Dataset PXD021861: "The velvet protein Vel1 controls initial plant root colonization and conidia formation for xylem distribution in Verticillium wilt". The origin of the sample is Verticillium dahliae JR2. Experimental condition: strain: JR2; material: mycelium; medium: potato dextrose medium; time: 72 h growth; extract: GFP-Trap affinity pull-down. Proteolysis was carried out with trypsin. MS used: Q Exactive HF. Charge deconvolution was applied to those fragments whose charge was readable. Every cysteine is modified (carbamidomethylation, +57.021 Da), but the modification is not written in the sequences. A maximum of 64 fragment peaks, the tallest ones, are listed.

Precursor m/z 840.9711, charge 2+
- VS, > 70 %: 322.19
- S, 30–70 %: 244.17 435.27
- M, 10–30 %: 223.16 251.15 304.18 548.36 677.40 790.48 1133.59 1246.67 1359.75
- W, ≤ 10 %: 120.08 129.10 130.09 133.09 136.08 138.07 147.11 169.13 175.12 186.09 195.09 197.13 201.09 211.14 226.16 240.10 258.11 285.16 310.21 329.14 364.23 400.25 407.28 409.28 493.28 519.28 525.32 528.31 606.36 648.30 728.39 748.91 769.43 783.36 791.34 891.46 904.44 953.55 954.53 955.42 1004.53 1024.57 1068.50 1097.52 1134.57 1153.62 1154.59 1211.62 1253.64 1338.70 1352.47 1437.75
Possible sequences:
  ALHIIELYAEQGVPK (very high)
Theoretical neutral mass: 1679.9247 Da
Precursor mass error: +1.8 ppm
Cleavages seen: 13 of 14
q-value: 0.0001
Protein match: Transaldolase (BJF96_g5255, A0A444RSW9)
Measured neutral mass: 1679.928 Da
Stretches of unproven order: A1-L2
Fragment assignments: {"129.10": "y1-H2O", "130.09": "y1-NH3", "136.08": "imm(Y)", "147.11": "y1", "169.13": "int. VP-CO", "186.09": "int. QG", "197.13": "int. VP", "201.09": "int. AE", "223.16": "int. LH-CO", "226.16": "y2-H2O", "240.10": "int. EQ-H2O", "244.17": "y2", "251.15": "int. LH", "258.11": "int. EQ", "285.16": "int. QGV", "304.18": "b3-H2O", "322.19": "b3", "329.14": "int. AEQ", "364.23": "int. LHI", "400.25": "y4", "407.28": "a4", "435.27": "b4", "493.28": "int. HIIE", "519.28": "int. IELY", "528.31": "y5", "548.36": "b5", "677.40": "b6", "728.39": "y7", "748.91": "y13(2+)", "790.48": "b7", "891.46": "y8", "953.55": "b8", "1004.53": "y9", "1024.57": "b9", "1133.59": "y10", "1153.62": "b10", "1246.67": "y11", "1338.70": "b12", "1359.75": "y12"}